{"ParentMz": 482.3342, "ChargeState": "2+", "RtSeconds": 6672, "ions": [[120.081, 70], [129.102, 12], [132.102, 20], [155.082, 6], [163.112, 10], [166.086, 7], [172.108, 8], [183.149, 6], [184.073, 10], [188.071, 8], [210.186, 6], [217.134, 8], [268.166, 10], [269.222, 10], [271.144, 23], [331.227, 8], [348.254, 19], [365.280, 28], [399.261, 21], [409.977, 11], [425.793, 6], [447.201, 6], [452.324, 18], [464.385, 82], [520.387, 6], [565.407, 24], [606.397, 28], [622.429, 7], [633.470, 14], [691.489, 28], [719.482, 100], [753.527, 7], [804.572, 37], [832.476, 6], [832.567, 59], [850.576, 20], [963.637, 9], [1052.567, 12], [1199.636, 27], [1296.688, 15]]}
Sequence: LPKLLPGIL, very high, 99%
Formula: C48H86N10O10; Monoisotopic mass: 962.6528 Da; Species: Homo sapiens; Neutral mass: 962.654 Da; Residues the ladder does not order: K3-L4, P6-G7
Annotation: 132.10 -> y(1)+ +L, 399.26 -> y(4)+ +PGI, 753.53 -> y(7)+ +KLL, 850.58 -> y(8)+ +P, 425.79 -> y(8)++, 452.32 -> b(4)+, 565.41 -> b(5)+ +L, 719.48 -> b(7)+ +PG, 832.57 -> b(8)+ +I, 183.15 -> a(2)+, 691.49 -> a(7)+, 804.57 -> a(8)+, 268.17 -> int LPG, 606.40 -> int PKLLPG

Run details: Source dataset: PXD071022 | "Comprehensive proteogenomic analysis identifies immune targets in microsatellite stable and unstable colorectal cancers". Species of origin: Homo sapiens. Sample conditions: material: primary tumor tissue (colon); clinical group: colorectal adenocarcinoma; extract: HLA class I peptides (W6/32 immunoprecipitation). The analysis was done without digesting the sample with a protease. These spectra were measured on Orbitrap Ascend.